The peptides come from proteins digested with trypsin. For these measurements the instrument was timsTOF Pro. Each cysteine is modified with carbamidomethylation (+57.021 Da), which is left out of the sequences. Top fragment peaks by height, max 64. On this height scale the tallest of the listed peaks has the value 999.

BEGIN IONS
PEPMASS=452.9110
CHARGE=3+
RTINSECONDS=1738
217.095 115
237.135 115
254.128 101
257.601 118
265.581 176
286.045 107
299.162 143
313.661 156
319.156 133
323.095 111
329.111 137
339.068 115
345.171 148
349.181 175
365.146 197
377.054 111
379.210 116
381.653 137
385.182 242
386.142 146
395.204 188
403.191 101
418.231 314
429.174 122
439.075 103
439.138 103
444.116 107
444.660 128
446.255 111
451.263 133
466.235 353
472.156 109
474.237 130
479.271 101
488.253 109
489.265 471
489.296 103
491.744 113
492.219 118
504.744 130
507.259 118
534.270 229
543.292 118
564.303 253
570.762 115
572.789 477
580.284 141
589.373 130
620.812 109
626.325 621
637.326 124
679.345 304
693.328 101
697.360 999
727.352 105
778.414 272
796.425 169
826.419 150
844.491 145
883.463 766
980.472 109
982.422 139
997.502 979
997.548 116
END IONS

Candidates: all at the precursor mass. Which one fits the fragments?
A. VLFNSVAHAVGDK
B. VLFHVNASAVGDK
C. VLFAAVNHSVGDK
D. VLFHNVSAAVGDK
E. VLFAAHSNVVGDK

Candidate A.

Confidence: very strong
Marked peaks:
m/z 319.156: y3
m/z 418.231: y4
m/z 489.265: y5
m/z 626.325: y6
m/z 313.661: y6 2+
m/z 697.360: y7
m/z 349.181: y7 2+
m/z 796.425: y8
m/z 883.463: y9
m/z 997.502: y10
m/z 572.789: y11 2+
m/z 679.345: y7-H2O
m/z 778.414: y8-H2O
m/z 980.472: y10-NH3
m/z 620.812: y12-NH3 2+
m/z 543.292: b5-H2O
m/z 379.210: internal VAHA
m/z 395.204: internal SVAH